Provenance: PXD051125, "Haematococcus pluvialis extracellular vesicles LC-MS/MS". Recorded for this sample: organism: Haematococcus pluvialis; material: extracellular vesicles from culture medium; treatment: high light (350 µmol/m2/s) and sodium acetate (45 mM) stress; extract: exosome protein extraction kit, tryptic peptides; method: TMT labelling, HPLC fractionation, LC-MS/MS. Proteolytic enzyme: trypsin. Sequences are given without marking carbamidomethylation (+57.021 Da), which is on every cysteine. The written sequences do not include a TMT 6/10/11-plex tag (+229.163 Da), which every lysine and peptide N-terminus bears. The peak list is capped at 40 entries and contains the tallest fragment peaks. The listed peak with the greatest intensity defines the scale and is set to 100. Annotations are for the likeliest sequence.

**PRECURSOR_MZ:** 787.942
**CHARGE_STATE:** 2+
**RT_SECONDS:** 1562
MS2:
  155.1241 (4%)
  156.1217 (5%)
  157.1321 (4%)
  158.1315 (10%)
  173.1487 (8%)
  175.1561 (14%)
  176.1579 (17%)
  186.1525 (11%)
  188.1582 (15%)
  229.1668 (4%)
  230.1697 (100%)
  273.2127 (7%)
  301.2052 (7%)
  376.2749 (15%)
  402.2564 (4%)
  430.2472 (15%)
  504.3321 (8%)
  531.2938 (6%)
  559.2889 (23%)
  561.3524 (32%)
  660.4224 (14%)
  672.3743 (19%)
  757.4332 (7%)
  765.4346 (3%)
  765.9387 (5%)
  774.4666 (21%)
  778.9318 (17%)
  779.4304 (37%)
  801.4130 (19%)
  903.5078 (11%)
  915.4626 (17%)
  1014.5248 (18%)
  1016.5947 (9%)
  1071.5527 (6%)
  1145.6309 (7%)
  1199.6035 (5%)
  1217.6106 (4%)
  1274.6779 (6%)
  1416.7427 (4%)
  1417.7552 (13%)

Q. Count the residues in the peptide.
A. Its length is 10 residues.

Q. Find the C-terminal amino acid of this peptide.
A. Residue: lysine (K).

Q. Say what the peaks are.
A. 376.2749 y1, 504.3321 y2, 561.3524 y3, 660.4224 y4, 774.4666 y5, 903.5078 y6, 1016.5947 y7, 1145.6309 y8, 1274.6779 y9, 301.2052 b1, 430.2472 b2, 559.2889 b3, 672.3743 b4, 801.4130 b5, 915.4626 b6, 1014.5248 b7, 1071.5527 b8, 1199.6035 b9, 757.4332 y5-NH3, 273.2127 a1, 402.2564 a2, 531.2938 a3, 778.9318 precursor-H2O^2, 779.4304 precursor-NH3^2, 230.1697 whole tag

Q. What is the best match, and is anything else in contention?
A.
* AEELENVGQK	99%

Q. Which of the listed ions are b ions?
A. b1, b2, b3, b4, b5, b6, b7, b8 and b9.